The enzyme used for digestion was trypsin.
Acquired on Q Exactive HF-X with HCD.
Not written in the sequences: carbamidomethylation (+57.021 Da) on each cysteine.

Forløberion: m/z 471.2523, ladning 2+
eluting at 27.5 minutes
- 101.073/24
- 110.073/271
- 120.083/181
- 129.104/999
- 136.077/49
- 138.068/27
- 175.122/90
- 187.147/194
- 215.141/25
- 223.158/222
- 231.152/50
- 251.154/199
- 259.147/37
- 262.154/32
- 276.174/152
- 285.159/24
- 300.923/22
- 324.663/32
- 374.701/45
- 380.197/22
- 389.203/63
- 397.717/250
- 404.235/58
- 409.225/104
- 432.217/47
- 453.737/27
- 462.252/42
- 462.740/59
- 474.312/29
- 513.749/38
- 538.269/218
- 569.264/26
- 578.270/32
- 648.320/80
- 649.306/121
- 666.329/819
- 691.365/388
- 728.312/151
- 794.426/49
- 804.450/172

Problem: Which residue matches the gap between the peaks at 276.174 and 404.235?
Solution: Between the peaks lies a gap of 128.061, matching glutamine (Q), for which the residue mass is 128.059.

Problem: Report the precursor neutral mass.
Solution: 940.490 Da, from (m/z − 1.00728) × 2.

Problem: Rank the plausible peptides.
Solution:
1. FKQEFSR (near certain, 99%)

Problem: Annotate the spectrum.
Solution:
101.07	immonium Q
120.08	immonium F
175.12	y1
259.15	b2-NH3
262.15	y2
276.17	b2
324.66	y5-H2O^2
389.20	y6-NH3^2
397.72	y6^2
404.24	b3
409.23	y3
462.25	precursor-H2O^2
462.74	precursor-NH3^2
538.27	y4
648.32	y5-H2O
649.31	y5-NH3
666.33	y5
794.43	y6

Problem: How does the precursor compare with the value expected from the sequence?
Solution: Expected m/z 471.2456; deviation +14.2 ppm.